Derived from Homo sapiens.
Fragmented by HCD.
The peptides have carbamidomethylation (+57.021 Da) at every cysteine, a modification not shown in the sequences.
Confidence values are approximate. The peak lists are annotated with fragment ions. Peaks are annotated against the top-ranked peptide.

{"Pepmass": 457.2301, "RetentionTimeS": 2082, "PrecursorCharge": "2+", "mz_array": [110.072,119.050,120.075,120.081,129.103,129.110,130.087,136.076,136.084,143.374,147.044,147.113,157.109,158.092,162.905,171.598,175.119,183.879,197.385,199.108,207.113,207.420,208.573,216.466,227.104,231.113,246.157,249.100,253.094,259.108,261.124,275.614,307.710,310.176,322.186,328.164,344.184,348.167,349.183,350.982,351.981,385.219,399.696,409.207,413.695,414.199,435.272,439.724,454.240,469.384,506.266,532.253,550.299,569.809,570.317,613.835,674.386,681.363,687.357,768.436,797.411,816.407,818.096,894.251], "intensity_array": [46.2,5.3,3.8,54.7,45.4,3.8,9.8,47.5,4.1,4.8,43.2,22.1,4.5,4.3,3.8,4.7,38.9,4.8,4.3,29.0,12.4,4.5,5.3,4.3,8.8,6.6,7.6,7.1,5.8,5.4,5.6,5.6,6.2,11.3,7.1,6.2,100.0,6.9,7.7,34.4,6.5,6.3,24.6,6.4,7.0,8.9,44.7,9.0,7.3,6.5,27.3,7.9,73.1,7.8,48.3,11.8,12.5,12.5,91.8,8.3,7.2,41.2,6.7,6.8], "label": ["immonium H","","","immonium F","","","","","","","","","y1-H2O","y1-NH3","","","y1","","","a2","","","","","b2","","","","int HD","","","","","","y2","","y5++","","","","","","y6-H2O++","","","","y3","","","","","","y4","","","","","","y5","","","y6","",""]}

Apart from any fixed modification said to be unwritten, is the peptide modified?
No.

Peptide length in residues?
Residues: 7.

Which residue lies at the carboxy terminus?
R = arginine.

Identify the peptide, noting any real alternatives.
1. PEHDIFR [99%]

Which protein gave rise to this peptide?
Long-chain specific acyl-CoA dehydrogenase, mitochondrial (ACADL, P28330), residues 55 to 61.